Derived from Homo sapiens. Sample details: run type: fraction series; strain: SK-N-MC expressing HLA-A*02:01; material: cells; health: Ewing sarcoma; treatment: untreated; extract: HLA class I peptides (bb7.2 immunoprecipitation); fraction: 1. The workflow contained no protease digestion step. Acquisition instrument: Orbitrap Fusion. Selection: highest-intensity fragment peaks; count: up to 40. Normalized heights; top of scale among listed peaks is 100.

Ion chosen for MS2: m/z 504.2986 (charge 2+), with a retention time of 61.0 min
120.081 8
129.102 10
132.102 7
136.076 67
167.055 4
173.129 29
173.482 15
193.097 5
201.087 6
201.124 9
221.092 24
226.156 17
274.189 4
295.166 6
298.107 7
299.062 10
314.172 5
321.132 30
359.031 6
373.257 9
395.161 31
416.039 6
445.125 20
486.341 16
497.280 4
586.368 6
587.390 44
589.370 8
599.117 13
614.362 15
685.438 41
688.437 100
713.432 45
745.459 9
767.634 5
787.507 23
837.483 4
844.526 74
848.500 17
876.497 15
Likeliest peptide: YGVTTLVRV [favoured, 80%]; else YGVTTIVRV [outside chance, 20%]
The I/L forms fit the peaks equally well.
Fragment assignments (top candidate): imm. Y = 136.076; int VT-CO = 173.129; a2 = 193.097; int VT = 201.124; b2 = 221.092; y2 = 274.189; y3 = 373.257; y4 = 486.341; y5 = 587.390; y6 = 688.437; y7 = 787.507; y8 = 844.526